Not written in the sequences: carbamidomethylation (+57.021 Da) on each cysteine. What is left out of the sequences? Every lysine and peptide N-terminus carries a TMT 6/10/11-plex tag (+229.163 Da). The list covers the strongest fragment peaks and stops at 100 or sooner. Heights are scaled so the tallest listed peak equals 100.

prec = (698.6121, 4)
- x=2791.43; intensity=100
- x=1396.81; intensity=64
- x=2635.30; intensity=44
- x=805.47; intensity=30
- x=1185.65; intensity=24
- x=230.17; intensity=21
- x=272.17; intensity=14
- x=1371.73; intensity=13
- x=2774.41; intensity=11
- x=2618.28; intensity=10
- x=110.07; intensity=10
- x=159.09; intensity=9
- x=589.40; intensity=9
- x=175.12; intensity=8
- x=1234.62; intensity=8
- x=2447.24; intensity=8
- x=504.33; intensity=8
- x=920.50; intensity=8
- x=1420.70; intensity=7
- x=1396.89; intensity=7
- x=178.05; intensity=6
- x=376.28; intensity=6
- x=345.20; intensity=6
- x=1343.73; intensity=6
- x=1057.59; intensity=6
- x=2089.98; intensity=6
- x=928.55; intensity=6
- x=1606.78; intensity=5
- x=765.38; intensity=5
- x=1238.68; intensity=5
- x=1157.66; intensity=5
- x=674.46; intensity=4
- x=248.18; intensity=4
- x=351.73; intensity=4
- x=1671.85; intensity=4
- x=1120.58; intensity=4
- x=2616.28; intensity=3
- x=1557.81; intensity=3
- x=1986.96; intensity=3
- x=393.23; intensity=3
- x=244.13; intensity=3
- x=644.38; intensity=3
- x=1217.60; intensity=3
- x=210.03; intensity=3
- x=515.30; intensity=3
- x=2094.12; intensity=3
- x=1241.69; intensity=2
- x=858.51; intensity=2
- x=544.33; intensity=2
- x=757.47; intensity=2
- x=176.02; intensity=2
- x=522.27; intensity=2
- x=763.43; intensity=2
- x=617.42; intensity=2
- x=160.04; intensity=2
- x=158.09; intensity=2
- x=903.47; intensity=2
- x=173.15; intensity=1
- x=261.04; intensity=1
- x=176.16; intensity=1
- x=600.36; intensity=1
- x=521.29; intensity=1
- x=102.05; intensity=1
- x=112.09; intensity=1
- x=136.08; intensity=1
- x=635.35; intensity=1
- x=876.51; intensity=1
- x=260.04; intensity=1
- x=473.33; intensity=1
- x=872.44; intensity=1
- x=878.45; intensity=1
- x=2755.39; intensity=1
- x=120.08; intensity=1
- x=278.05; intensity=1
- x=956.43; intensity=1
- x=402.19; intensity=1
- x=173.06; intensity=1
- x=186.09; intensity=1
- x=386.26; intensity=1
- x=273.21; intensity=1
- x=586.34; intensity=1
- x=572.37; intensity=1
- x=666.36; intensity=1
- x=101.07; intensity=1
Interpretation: DKPEEQWWNAEDSEGKR
Assignment confidence: 99%
Chemical formula: C114[13C]12H190N29[15N]3O39
Mass error: +0.4 ppm
Intensity explained: 55%
Species: Homo sapiens
Neutral mass: 2790.419 Da
Assignments:
101.07	Q immonium
102.05	E immonium
112.09	R-NH3 immonium
158.09	y1-NH3
159.09	W immonium
175.12	y1
230.17	intact tag
345.20	b1
351.73	b2++
544.33	internal-EGK
572.37	y3-NH3
589.40	y3
674.46	a2
805.47	y5
903.47	y6-NH3
920.50	y6
928.55	b4
1057.59	b5
1120.58	y8
1157.66	a6
1185.65	b6
1217.60	y9-NH3
1234.62	y9
1343.73	a7
1371.73	b7
1420.70	y10
1557.81	b8
1606.78	y11
1671.85	b9
1986.96	b12
2089.98	y15
2447.24	y16
2791.43	prec

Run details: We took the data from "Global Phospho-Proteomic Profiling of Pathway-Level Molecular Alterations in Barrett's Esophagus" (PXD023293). Sampled organism(s): Homo sapiens. Sample details: material: esophageal biopsy; multiplexed: Barrett's esophagus, paired adjacent normal and non-Barrett's control biopsies. Proteins were subjected to digestion with trypsin. MS used: Q Exactive HF-X. The peak lists were processed by MaxQuant, which moves fragments of known charge to their 1+ m/z.